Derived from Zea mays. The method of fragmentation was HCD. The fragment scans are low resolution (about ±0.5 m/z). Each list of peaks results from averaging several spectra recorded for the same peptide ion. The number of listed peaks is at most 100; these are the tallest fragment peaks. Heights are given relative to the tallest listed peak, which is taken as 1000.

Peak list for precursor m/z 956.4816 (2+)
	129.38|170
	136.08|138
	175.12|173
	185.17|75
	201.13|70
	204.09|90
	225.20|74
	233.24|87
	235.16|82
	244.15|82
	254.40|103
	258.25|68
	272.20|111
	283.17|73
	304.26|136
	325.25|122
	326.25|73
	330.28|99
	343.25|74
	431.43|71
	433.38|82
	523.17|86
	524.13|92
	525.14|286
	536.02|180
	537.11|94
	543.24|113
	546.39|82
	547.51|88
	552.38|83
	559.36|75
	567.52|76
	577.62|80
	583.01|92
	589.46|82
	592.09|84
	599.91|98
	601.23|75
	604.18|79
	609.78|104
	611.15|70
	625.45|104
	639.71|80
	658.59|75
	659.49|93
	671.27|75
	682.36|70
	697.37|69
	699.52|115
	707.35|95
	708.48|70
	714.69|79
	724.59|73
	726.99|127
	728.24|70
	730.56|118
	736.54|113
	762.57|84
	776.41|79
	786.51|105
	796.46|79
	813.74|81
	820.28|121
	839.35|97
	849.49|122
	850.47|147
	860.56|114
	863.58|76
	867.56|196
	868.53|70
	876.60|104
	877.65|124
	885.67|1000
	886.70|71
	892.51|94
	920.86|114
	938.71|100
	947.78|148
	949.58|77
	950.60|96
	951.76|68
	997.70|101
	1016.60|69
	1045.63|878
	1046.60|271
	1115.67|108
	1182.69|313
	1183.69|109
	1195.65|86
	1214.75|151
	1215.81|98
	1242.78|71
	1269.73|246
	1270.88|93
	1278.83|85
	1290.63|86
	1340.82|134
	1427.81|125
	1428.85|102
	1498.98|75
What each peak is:
- y17++, 885.67
- y9+, 1045.63
- y10+, 1182.69
- y9+ iso1, 1046.60
- y11+, 1269.73
- b10+, 867.56
- y1+, 175.12
- precursor-H2O++, 947.78
- y2+, 304.26
- y12+, 1340.82
- y13+, 1427.81
- y7+, 877.65
- b10-H2O+, 849.49
- y6+, 730.56
- y7-NH3+, 860.56
- y10+ iso1, 1183.69
- b8-H2O+, 625.45
- y13+ iso1, 1428.85
- y11+ iso1, 1270.88
- y5+, 659.49
- y10++ or b13++, 592.09
- y3+, 433.38
- y4+, 546.39
- y13++, 714.69
- y14+, 1498.98
- b10+ iso1, 868.53
Potential peptides:
- AAPSSASASHPAFALIEER: 0.99
Mods: none; Share of listed intensity explained: 42%; Bond coverage: 14 of 18; Residues the ladder does not order: P3-S5, P11-A12